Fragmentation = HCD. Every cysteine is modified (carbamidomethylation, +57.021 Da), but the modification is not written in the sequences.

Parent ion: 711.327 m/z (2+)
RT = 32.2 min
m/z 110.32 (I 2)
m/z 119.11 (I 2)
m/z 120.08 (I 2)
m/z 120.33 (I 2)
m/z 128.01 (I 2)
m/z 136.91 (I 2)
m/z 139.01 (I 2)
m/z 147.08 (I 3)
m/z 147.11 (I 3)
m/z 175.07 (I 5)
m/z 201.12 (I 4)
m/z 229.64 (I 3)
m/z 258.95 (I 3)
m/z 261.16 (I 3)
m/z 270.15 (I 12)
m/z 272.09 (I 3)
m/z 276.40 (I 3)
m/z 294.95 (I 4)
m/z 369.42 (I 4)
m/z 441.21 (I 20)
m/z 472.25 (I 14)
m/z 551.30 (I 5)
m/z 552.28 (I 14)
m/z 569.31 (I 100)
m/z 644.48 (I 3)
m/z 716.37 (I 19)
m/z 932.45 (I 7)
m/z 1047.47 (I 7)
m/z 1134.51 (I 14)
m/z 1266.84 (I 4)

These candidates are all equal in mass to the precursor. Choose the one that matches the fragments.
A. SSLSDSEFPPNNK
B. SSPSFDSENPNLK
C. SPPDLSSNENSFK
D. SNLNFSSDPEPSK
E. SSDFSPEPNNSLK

SSLSDSEFPPNNK, choice A. Matched b and y ions by option: 9 for A, 2 for B, 1 for C, 1 for D and 2 for E.

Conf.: strong, 90%
Peak annotations: imm. F at 120.08; a2 at 147.08; y1 at 147.11; b2 at 175.07; internal SL at 201.12; y2 at 261.16; b3-H2O at 270.15; y4 at 472.25; y5-NH3 at 552.28; y5 at 569.31; y6 at 716.37; y8 at 932.45; b10 at 1047.47; y10 at 1134.51